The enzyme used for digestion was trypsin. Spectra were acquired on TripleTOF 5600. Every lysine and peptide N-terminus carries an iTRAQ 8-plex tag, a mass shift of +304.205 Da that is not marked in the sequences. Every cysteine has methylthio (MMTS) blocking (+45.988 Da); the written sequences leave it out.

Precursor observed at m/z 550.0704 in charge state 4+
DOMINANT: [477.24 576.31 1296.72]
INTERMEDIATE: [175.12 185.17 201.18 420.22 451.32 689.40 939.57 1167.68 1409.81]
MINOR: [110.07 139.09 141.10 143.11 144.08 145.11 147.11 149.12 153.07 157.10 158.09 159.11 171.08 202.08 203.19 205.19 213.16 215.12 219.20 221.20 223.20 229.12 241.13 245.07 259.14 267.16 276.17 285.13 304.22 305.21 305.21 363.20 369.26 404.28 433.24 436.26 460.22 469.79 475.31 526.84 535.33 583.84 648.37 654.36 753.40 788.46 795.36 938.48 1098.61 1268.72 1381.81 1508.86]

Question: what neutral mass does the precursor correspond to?
2196.252 Da [(m/z − 1.00728) × 4].

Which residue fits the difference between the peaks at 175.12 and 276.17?
For a gap of 101.05, the match is threonine (T), with residue mass 101.05.

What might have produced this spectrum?
1) KSDIDEIVLVGGSTR - almost certain

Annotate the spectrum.
175.12: y1; 276.17: y2; 363.20: y3; 420.22: y4; 477.24: y5; 576.31: y6; 689.40: y7; 788.46: y8; 369.26: b1 2+; 939.57: b3; 526.84: b4 2+; 1167.68: b5; 1296.72: b6; 1409.81: b7; 1508.86: b8; 158.09: y1-NH3; 259.14: y2-NH3; 460.22: y5-NH3; 157.10: int(VG); 185.17: int(IV-CO); 202.08: int(GGS); 213.16: int(IV); 305.21: whole tag

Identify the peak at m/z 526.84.
The ion b4 2+ accounts for m/z 526.84: the first 4 residues (KSDI), charge 2+.

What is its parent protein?
Endoplasmic reticulum chaperone BiP (HSPA5, P11021), residues 353 to 367.

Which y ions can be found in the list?
y1, y2, y3, y4, y5, y6, y7 and y8.

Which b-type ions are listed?
b1, b3, b4, b5, b6, b7 and b8.